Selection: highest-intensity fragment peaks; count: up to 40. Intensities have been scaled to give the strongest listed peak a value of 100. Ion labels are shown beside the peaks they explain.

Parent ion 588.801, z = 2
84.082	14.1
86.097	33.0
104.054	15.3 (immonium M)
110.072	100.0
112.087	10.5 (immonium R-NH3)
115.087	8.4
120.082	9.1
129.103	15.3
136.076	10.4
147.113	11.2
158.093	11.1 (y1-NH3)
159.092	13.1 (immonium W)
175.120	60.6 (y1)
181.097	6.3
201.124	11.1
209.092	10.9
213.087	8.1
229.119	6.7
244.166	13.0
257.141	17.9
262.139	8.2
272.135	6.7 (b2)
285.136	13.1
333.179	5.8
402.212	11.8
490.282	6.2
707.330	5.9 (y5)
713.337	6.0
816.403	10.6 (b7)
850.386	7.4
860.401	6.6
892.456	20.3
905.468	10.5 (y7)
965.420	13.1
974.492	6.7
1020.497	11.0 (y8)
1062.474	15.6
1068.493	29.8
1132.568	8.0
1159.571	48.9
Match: RDVVMTNWR (confidence 99%)
Elemental formula: C50H81N17O14S | Calculated monoisotopic mass: 1175.5870 Da | Backbone bonds with an ion: 5 of 8 | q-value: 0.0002 | Species: Streptomyces rimosus | Residues whose order the peaks leave open: M5-N7

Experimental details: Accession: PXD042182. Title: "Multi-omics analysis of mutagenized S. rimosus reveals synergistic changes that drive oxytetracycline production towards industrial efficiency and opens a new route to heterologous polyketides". Derived from Streptomyces rimosus subsp. rimosus. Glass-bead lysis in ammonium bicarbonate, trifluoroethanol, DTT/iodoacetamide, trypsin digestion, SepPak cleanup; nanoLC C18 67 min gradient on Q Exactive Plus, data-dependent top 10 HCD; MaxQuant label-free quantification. Conditions of this sample: material: cells. Digestion protease: trypsin. Multiply charged fragments may be listed at their singly charged m/z, since the data were charge-deconvoluted.